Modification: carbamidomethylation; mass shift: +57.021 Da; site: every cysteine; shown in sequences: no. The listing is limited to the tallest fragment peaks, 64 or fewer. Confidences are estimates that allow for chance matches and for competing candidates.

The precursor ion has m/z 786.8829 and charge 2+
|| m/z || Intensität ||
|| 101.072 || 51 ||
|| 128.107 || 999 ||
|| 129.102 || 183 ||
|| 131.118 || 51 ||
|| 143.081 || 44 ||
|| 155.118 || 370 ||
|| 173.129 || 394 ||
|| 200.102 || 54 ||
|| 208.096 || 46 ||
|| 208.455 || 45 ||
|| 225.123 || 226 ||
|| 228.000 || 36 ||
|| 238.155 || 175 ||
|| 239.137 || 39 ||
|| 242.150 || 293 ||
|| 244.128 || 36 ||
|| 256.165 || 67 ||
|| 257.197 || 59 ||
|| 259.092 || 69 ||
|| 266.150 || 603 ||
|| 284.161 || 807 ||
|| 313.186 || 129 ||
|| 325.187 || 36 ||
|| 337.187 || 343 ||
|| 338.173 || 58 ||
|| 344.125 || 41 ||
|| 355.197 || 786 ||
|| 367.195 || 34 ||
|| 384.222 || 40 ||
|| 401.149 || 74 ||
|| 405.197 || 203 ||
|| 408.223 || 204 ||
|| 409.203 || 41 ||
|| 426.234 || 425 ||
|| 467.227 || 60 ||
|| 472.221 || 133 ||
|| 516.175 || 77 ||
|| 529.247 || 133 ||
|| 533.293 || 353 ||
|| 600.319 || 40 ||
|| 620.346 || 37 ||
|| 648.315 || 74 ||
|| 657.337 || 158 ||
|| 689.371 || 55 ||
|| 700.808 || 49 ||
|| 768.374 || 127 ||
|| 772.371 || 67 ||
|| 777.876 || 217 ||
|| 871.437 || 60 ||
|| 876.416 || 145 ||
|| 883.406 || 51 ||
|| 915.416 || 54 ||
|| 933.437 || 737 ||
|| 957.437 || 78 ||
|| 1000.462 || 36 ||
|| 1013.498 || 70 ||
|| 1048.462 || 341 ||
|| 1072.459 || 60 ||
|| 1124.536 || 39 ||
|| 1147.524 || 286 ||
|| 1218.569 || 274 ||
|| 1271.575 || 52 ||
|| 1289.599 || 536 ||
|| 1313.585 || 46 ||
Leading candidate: [+42.0106]-LQAAVDGPMDKKEE, 70%
Observed mass: 1571.751 Da
Interpreted peaks: immonium Q (101.072) | a(1) (128.107) | internal-AA (143.081) | internal-QA (200.102) | internal-AAV (242.150) | internal-DK (244.128) | a(2) (256.165) | internal-KK (257.197) | y(2)-H2O (259.092) | b(2)-H2O (266.150) | b(2) (284.161) | b(3)-H2O (337.187) | b(3)-NH3 (338.173) | b(3) (355.197) | internal-DGPM (401.149) | y(3) (405.197) | b(4)-H2O (408.223) | b(4)-NH3 (409.203) | b(4) (426.234) | y(8)++ (467.227) | internal-PMDK (472.221) | y(4) (533.293) | internal-PMDKK (600.319) | y(5) (648.315) | parent-H2O++ (777.876) | y(7) (876.416) | y(8)-H2O (915.416) | y(8) (933.437) | y(9) (1048.462) | y(10) (1147.524) | y(11) (1218.569) | y(12)-H2O (1271.575) | y(12) (1289.599)

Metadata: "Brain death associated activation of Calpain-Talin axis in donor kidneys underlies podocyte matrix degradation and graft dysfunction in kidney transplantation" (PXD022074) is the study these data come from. Species: Homo sapiens. Sample conditions: run type: fraction series; material: kidney cortex biopsy, pooled; fraction: gel slice 19. The protease here was trypsin. Mass spectrometer used: Q Exactive HF.